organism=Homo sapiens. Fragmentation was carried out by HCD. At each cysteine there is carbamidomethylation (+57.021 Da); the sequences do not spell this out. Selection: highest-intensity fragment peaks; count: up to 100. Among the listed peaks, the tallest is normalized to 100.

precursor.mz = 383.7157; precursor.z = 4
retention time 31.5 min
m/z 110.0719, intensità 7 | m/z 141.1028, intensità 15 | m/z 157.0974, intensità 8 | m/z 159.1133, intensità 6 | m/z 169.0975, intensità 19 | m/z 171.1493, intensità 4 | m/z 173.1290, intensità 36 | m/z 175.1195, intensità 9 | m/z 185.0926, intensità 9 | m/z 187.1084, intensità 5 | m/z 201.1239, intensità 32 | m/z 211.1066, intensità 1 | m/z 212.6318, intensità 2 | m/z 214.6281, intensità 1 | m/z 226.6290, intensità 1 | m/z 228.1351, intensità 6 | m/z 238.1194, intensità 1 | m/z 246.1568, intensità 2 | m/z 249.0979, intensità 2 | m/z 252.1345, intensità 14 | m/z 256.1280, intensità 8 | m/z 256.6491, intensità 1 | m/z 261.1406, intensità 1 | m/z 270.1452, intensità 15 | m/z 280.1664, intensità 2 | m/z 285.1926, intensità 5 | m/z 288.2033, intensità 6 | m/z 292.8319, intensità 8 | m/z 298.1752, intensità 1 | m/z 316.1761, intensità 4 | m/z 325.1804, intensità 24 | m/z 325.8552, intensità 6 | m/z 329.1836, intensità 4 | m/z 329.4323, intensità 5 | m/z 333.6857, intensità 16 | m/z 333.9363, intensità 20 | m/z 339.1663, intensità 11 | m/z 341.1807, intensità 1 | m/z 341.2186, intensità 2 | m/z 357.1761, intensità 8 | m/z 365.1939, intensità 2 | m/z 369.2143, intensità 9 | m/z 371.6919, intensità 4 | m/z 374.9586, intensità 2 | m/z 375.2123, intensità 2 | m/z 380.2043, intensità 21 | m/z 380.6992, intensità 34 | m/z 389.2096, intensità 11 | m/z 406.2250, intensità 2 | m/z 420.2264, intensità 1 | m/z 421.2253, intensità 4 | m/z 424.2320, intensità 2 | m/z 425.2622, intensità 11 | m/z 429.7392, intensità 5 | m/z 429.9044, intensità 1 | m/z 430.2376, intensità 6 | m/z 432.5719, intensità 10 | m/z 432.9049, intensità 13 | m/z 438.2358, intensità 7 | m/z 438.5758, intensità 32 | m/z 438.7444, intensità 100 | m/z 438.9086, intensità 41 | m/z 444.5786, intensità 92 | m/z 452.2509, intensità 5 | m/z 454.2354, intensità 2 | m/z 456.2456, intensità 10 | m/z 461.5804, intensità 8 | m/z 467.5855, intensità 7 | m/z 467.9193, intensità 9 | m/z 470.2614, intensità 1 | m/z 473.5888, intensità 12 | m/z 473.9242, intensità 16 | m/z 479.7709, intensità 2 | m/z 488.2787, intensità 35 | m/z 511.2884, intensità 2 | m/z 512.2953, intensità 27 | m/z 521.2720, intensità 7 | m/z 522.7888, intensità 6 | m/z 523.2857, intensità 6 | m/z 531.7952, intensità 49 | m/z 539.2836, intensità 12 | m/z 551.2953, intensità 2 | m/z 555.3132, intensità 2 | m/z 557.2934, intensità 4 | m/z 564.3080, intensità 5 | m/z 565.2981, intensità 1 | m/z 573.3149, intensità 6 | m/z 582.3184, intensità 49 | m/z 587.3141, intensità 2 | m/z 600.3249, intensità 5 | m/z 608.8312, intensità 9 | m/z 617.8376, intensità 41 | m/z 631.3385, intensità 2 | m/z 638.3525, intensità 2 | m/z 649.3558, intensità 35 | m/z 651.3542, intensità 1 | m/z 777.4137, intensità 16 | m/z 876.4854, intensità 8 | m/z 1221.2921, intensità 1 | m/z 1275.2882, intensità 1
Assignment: ISPATSVVQHSHLR
Estimated confidence: 0.99
Alternatives: none
Molecular formula: C66H110N22O20
Theoretical neutral mass: 1530.8267 Da
Error: +4.6 ppm
From protein: BTB/POZ domain-containing protein KCTD3 (KCTD3, Q9Y597)
Taxon: Homo sapiens
Order taken from the database: none
Peak labels:
imm. H: 110.0719
internal-PA-CO: 141.1028
internal-SP-CO: 157.0974
internal-SV-CO: 159.1133
internal-PA: 169.0975
a2: 173.1290
y1: 175.1195
internal-SP: 185.0926
internal-SV: 187.1084
b2: 201.1239
internal-VQ: 228.1351
internal-SPA-H2O: 238.1194
internal-PAT-H2O: 252.1345
internal-SPA: 256.1280
y4^2: 256.6491
internal-PAT: 270.1452
b3-H2O: 280.1664
y2: 288.2033
y7^3: 292.8319
b3: 298.1752
y5-H2O^2: 316.1761
y5^2: 325.1804
y8^3: 325.8552
y12^4: 333.6857
y12^4 iso1: 333.9363
a4: 341.2186
internal-SPAT: 357.1761
internal-VQH: 365.1939
b4: 369.2143
y6-H2O^2: 380.2043
y6-NH3^2: 380.6992
y6^2: 389.2096
y3: 425.2622
y7-H2O^2: 429.7392
y7^2: 438.7444
y12^3: 444.5786
b5-H2O: 452.2509
internal-PATSV: 456.2456
b5: 470.2614
y13^3: 473.5888
y13^3 iso1: 473.9242
y8^2: 488.2787
y4: 512.2953
y9-H2O^2: 522.7888
y9-NH3^2: 523.2857
y9^2: 531.7952
b6-H2O: 539.2836
internal-PATSVV: 555.3132
b6: 557.2934
y10-H2O^2: 573.3149
y10^2: 582.3184
y11-H2O^2: 608.8312
y11^2: 617.8376
y5-H2O: 631.3385
b7-H2O: 638.3525
y5: 649.3558
y6: 777.4137
y7: 876.4854